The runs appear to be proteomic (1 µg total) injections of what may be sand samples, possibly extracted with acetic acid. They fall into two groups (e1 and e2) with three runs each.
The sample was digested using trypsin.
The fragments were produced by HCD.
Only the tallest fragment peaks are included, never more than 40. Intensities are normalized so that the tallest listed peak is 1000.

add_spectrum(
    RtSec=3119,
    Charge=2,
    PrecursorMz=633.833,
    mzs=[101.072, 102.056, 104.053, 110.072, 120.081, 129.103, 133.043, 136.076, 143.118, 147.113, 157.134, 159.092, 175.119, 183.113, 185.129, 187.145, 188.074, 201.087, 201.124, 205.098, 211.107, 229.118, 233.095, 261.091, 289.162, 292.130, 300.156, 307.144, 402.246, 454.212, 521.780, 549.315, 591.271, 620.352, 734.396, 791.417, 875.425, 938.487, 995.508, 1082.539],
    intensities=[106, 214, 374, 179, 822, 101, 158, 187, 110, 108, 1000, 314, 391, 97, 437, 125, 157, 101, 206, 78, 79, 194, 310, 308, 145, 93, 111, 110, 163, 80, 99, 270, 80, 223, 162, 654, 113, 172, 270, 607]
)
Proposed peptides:
1) ALSGFGNAFLNR [99%]
Modifications: none
Chemical formula: C57H87N17O16
Calculated mass: 1265.6517 Da
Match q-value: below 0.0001
Order not shown by the fragments: A1-L2
Fragment matches:
a(2) 157.13
F immonium 120.08
y(7) 791.42
y(10) 1082.54
b(2) 185.13
y(1) 175.12
y(4) 549.32
y(9) 995.51
y(5) 620.35
LS internal 201.12
y(8) 938.49
y(3) 402.25
y(6) 734.40
y(2) 289.16
LS-18 internal 183.11
SGF internal 292.13
GF internal 205.10